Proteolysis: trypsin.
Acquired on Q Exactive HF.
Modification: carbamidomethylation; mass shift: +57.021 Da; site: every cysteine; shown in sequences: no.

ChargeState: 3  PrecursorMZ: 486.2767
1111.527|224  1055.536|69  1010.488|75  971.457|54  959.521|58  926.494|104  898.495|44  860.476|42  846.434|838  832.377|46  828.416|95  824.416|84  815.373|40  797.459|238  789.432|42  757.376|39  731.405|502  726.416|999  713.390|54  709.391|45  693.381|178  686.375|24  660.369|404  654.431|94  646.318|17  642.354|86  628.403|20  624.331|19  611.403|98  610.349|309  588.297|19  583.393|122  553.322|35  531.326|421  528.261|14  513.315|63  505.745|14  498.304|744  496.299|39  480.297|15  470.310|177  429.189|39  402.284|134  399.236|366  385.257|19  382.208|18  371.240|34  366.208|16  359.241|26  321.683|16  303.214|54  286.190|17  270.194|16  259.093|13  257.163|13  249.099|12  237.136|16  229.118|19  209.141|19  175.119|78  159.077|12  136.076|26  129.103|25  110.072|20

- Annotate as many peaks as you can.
  y1 (175.12) | y2 (303.21) | y3 (402.28) | y4 (531.33) | y5 (660.37) | y6 (731.41) | y6++ (366.21) | y7 (846.43) | y8 (959.52) | b2 (270.19) | b3 (399.24) | b4 (498.30) | b6 (726.42) | b7 (797.46) | b8 (926.49) | b9 (1055.54) | y2-NH3 (286.19) | y3-NH3 (385.26) | y4-H2O (513.32) | y4-H2O++ (257.16) | y5-H2O (642.35) | y5-H2O++ (321.68) | y6-H2O (713.39) | y7-H2O (828.42) | b3-NH3 (382.21) | b4-H2O (480.30) | b6-NH3 (709.39) | a3 (371.24) | a4 (470.31) | a8 (898.50) | internal EV (229.12) | internal EE (259.09)

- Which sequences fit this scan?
  RLEVIDAEEVKR (firm, 99%)
Likely interfering peptide: SGVYQHVTGEMM(+15.99)GGHAIR (4+), giving y3 (359.24) | y4 (496.30) | y5 (553.32) | y7 (757.38)